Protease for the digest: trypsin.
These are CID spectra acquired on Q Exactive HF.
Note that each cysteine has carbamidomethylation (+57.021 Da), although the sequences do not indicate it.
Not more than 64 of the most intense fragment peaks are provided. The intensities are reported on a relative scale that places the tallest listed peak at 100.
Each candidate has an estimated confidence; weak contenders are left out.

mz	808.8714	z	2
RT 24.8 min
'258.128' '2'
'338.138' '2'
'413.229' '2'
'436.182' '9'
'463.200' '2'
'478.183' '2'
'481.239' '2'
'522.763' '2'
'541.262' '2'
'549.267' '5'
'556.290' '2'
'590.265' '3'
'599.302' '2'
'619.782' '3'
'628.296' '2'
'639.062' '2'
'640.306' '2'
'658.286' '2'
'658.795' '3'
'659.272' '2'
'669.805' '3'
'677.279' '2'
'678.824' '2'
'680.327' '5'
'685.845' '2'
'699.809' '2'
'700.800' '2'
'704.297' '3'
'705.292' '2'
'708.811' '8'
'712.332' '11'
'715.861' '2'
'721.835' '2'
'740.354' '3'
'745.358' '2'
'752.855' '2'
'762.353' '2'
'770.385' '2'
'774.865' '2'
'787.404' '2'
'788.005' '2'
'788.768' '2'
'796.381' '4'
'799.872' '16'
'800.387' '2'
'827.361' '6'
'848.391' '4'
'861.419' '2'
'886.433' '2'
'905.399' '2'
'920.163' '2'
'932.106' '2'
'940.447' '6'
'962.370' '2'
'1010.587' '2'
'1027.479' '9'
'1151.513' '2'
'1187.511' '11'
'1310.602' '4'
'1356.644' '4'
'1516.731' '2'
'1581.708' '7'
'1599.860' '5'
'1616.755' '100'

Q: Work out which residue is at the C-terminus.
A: It is lysine (K).

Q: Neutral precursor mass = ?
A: Result 1615.728 Da; calc: (m/z − 1.00728) × 2.

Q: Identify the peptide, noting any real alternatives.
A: SLTQCSLDYICEK (confidence 0.99)

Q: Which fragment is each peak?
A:
436.182,y3
549.267,y4
590.265,b5
658.286,y10^2
659.272,b6-H2O
699.809,y11-H2O^2
708.811,y11^2
712.332,y5
799.872,precursor-H2O^2
827.361,y6
905.399,b8
940.447,y7
1027.479,y8
1187.511,y9

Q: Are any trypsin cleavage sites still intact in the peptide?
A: Count: 0.

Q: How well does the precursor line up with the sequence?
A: The computed m/z is 808.8684; the error is therefore +3.7 ppm.

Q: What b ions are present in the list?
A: b5 and b8.

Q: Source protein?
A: Stonin-1 (Ston1, Q8CDJ8), residues 215 to 227.